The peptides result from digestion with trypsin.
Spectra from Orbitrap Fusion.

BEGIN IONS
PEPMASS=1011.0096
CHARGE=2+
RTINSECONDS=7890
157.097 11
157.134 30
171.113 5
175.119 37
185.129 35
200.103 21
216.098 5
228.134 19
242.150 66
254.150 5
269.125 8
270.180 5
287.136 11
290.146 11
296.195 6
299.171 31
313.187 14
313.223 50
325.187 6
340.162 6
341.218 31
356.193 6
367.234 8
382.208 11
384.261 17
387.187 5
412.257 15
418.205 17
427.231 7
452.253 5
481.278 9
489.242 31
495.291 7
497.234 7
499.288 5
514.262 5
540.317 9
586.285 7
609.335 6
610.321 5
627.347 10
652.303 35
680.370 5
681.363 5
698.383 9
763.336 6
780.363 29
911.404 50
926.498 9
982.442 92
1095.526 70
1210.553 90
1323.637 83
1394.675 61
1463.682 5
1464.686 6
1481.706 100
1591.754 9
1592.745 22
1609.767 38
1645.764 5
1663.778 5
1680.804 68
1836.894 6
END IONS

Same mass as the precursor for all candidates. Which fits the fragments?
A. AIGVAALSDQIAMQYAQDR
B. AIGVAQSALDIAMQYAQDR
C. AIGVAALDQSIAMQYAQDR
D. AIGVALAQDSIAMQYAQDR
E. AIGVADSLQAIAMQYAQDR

B fits best.

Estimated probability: 0.99
Identified fragments: 157.097 GV internal, 157.134 a2, 171.113 IG internal, 175.119 y1, 185.129 b2, 200.103 AQ internal, 216.098 QS internal, 228.134 GVA internal, 242.150 b3, 269.125 AQS-H2O internal, 270.180 IGV internal, 287.136 AQS internal, 290.146 y2, 299.171 VAQ internal, 313.223 a4, 341.218 b4, 356.193 GVAQ internal, 384.261 a5, 387.187 SALD internal, 412.257 b5, 418.205 y3, 489.242 y4, 540.317 b6, 609.335 b7-H2O, 610.321 b7-NH3, 627.347 b7, 652.303 y5, 680.370 b8-H2O, 681.363 b8-NH3, 698.383 b8, 763.336 y6-NH3, 780.363 y6, 911.404 y7, 926.498 b10, 982.442 y8, 1095.526 y9, 1210.553 y10, 1323.637 y11, 1394.675 y12, 1464.686 y13-NH3, 1481.706 y13, 1591.754 y14-H2O, 1592.745 y14-NH3, 1609.767 y14, 1663.778 y15-NH3, 1680.804 y15, 1836.894 y17